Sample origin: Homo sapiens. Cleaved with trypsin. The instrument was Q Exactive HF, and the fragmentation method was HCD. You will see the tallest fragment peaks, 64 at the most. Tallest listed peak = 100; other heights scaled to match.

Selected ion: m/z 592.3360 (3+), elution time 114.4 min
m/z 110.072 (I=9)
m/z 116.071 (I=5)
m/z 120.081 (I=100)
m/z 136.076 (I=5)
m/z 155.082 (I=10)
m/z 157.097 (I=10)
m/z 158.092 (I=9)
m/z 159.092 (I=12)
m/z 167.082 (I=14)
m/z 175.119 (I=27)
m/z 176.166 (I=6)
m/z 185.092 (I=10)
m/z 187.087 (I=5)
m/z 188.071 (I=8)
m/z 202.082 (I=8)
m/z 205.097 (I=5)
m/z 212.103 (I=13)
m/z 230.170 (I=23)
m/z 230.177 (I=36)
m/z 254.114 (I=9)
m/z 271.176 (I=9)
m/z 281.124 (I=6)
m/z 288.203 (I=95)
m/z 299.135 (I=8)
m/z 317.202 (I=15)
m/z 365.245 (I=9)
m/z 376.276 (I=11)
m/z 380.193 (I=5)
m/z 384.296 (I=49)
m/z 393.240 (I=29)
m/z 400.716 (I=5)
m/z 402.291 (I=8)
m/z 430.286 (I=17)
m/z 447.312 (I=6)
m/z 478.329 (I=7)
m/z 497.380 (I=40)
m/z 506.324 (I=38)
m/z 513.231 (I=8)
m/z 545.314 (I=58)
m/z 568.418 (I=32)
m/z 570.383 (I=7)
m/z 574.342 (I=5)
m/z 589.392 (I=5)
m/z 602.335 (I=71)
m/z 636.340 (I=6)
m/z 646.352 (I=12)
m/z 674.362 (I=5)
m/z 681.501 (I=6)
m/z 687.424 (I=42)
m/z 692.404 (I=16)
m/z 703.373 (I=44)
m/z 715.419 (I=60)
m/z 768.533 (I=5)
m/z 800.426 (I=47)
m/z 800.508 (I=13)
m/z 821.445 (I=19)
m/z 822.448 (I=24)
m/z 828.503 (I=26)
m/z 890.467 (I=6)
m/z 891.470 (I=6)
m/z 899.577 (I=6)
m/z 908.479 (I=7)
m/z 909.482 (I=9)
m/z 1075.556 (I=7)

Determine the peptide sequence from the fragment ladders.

Neutral mass 1773.986 Da (precursor m/z 592.3360, 3+).

Here is the y series, read from the C-terminus and starting from water plus a proton (19.018):
y1 175.119: +156.101 = R
y2 288.203: +113.084 = L/I
y(n) 646.352: +358.149 = a gap, left open
y(n) 703.373: +57.021 = G
y(n) 800.426: +97.053 = P
Step from the last y ion to MH+: 974.57 = a gap, left open

Series: b; read from: N-terminus; start: a proton (1.007):
b1 317.202: +316.195 = S with the terminal +229.16
b2 430.286: +113.084 = L/I
b3 545.314: +115.028 = maybe D
b4 602.335: +57.021 = G
b5 715.419: +113.084 = L/I
b6 828.503: +113.084 = L/I

The complement of y 800.426 lies 147.07 from b 828.503: F

So far the sequence reads [TMT6plex]-SL[115.028 Da]GLLFPG[358.149 Da]LR, with masses in place of the unread parts. Mass does not tell L from I, so L stands for either.

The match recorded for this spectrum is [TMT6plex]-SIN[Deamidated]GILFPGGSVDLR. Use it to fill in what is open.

N[Deamidated] accounts for the 115.028 gap (calc. 115.027).
GSVD accounts for the 358.149 gap (calc. 358.149).
Whole peptide: calculated 1773.983 Da, measured 1773.986.

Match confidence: very high
Peak annotations: immonium F (120.081) | int(PG) (155.082) | y1-NH3 (158.092) | y1 (175.119) | int(GGS) (202.082) | int(PGG) (212.103) | intact tag (230.170) | y2-NH3 (271.176) | y2 (288.203) | int(PGGS) (299.135) | b1 (317.202) | y8^2 (400.716) | a2 (402.291) | b2 (430.286) | int(PGGSVD) (513.231) | b3 (545.314) | a4 (574.342) | b4 (602.335) | y6 (646.352) | a5 (687.424) | y7 (703.373) | b5 (715.419) | y8 (800.426) | a6 (800.508) | b6 (828.503)